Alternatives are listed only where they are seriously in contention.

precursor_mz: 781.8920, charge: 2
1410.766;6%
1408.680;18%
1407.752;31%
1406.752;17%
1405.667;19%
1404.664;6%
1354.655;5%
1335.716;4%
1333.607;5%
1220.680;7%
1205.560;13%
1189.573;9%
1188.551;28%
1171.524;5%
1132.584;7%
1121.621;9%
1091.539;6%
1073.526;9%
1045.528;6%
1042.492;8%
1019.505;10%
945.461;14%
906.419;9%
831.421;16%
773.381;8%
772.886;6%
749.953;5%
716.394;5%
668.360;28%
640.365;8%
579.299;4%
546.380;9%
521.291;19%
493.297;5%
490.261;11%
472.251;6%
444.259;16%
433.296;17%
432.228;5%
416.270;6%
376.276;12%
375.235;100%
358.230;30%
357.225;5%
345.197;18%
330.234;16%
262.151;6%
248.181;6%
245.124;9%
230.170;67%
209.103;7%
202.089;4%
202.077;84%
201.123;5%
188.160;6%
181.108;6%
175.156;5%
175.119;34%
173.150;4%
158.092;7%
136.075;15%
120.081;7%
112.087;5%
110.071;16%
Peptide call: [TMT6plex]-QYFYNQN[Deamidated]LSR
Match probability: 0.99
PTMs: a TMT 6/10/11-plex tag on the N-terminus and deamidation on N7
Formula: C68[13C]4H104N17[15N]O21
Theoretical neutral mass: 1561.7728 Da
Error: -2.1 ppm
Matched intensity: 55%
Peak identities:
1410.766;6% (unknown)
1408.680;18% (unknown)
1407.752;31% (unknown)
1406.752;17% (unknown)
1405.667;19% (unknown)
1404.664;6% (unknown)
1354.655;5% (unknown)
1335.716;4% (unknown)
1333.607;5% (unknown)
1220.680;7% (unknown)
1205.560;13% (y9)
1189.573;9% (unknown)
1188.551;28% (b7)
1171.524;5% (b7-NH3)
1132.584;7% (unknown)
1121.621;9% (unknown)
1091.539;6% (unknown)
1073.526;9% (b6)
1045.528;6% (a6)
1042.492;8% (y8)
1019.505;10% (unknown)
945.461;14% (b5)
906.419;9% (unknown)
831.421;16% (b4)
773.381;8% (precursor-NH3 2+)
772.886;6% (precursor-H2O 2+)
749.953;5% (unknown)
716.394;5% (unknown)
668.360;28% (b3)
640.365;8% (a3)
579.299;4% (unknown)
546.380;9% (unknown)
521.291;19% (b2)
493.297;5% (a2)
490.261;11% (y4)
472.251;6% (y4-H2O)
444.259;16% (unknown)
433.296;17% (unknown)
432.228;5% (unknown)
416.270;6% (unknown)
376.276;12% (unknown)
375.235;100% (y3)
358.230;30% (b1)
357.225;5% (y3-H2O)
345.197;18% (unknown)
330.234;16% (a1)
262.151;6% (y2)
248.181;6% (unknown)
245.124;9% (y2-NH3)
230.170;67% (tag ion)
209.103;7% (unknown)
202.089;4% (unknown)
202.077;84% (unknown)
201.123;5% (int LS)
188.160;6% (unknown)
181.108;6% (unknown)
175.156;5% (unknown)
175.119;34% (y1)
173.150;4% (unknown)
158.092;7% (y1-NH3)
136.075;15% (immonium Y)
120.081;7% (immonium F)
112.087;5% (immonium R-NH3)
110.071;16% (unknown)

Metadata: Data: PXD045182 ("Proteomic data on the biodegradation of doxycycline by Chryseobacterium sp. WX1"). The biological material was derived from Chryseobacterium sp. P567. The protease used was trypsin. Acquired on Orbitrap Exploris 480 with HCD.